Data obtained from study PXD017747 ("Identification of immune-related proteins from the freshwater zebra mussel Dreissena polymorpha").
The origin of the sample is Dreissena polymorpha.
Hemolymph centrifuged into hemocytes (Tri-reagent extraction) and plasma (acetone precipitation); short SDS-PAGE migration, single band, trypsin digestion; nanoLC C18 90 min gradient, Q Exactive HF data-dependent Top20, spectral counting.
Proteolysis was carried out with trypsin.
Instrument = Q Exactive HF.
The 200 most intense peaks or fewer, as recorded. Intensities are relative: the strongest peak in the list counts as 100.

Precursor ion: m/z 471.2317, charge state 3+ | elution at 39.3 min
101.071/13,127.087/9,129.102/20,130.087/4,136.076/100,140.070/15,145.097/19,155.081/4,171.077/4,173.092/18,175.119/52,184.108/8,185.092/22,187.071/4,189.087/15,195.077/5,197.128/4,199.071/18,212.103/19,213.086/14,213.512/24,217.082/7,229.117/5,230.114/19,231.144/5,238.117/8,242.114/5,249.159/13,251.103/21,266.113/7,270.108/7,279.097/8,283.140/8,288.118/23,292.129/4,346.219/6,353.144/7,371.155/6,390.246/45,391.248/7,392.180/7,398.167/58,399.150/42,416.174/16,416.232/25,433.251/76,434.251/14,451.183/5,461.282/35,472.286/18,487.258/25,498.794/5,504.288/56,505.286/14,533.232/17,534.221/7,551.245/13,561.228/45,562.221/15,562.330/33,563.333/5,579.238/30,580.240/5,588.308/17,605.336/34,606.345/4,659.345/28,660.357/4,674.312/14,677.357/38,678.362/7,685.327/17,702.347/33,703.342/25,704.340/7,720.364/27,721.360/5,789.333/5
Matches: {"QTADYLDTASK[+43.0058]R": "fairly confident"}
Modified residues: carbamylation on K11; Mass error: -0.5 ppm; Share of listed intensity explained: 66%; Cleavages seen: 9 of 11; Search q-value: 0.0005; Source protein: Uncharacterized protein (DPMN_108189, A0A9D4QKP6); Position in protein: 73-84; Observed mass: 1410.673 Da; Residues whose order the peaks leave open: Q1-T2, A3-D4
Matched peaks: 136.076 (imm(Y)); 433.251 (y3); 398.167 (b4-H2O); 504.288 (y4); 175.119 (y1); 561.228 (b5-H2O); 399.150 (b4-NH3); 605.336 (y5); 702.347 (y6-H2O); 579.238 (b5); 720.364 (y6); 703.342 (y6-NH3); 487.258 (y4-NH3); 288.118 (TAD internal); 251.103 (DY-CO internal); 145.097 (TA-CO internal); 230.114 (b2); 212.103 (b2-H2O); 173.092 (TA internal); 199.071 (DT-H2O internal); 588.308 (y5-NH3); 416.174 (b4); 189.087 (DT-CO internal); 434.251 (y3 iso1); 674.312 (b6-H2O); 213.086 (b2-NH3); 551.245 (a5); 101.071 (a1); 279.097 (DY internal); 283.140 (b3-H2O); 270.108 (TAD-H2O internal); 217.082 (DT internal); 704.340 (y6-NH3 iso1); 392.180 (DYL internal); 346.219 (y2); 721.360 (y6 iso1); 229.117 (LD internal); 789.333 (b7-H2O); 580.240 (b5 iso1); 451.183 (TADY internal); 606.345 (y5 iso1); 155.081 (TA-H2O internal); 187.071 (AD internal)